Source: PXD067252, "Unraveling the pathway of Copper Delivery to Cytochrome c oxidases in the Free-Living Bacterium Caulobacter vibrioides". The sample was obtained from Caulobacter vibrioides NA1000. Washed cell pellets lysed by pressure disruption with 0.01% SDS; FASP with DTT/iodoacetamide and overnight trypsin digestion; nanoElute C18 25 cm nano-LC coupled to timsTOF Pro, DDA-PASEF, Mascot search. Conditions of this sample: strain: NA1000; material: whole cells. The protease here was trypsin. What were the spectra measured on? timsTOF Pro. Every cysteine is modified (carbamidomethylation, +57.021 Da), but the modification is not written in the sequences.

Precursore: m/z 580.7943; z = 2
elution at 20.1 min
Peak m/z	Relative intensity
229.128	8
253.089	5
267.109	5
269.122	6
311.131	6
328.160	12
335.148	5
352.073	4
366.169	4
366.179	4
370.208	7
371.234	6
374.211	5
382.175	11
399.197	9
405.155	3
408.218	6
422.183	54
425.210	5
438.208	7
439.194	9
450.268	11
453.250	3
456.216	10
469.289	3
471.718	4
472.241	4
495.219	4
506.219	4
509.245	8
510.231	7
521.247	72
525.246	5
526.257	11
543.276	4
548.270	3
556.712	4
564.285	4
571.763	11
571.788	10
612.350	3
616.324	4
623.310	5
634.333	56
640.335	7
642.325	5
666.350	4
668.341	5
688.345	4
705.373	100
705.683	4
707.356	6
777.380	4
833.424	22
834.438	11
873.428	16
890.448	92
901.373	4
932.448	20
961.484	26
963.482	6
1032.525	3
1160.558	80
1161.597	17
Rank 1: GAAAGQAIVSCR
ID confidence: firm
Other contenders: none in contention
Elemental formula: C46H81N17O16S | Calculated mass: 1159.5768 Da | Explained intensity: 64% | Cleavages seen: 9 of 11 | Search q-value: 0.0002 | Protein: Holdfast attachment protein (hfaE, A0A0H3C9U6) | Protein positions: 237-248 | Species: Caulobacter vibrioides | Observed mass: 1159.574 Da | Order taken from the database: G1-A2, C11-R12
Fragment ions: 335.15 (y2+) | 422.18 (y3+) | 521.25 (y4+) | 634.33 (y5+) | 705.37 (y6+) | 833.42 (y7+) | 890.45 (y8+) | 961.48 (y9+) | 1032.53 (y10+) | 328.16 (b5+) | 456.22 (b6+) | 640.34 (b8+) | 405.16 (y3-NH3+) | 616.32 (y5-H2O+) | 688.35 (y6-NH3+) | 408.22 (y7-H2O++) | 873.43 (y8-NH3+) | 472.24 (y9-H2O++) | 543.28 (y11-H2O++) | 438.21 (b6-H2O+) | 439.19 (b6-NH3+) | 509.25 (b7-H2O+) | 510.23 (b7-NH3+) | 623.31 (b8-NH3+) | 571.79 (p-H2O++) | 370.21 (GQAI internal)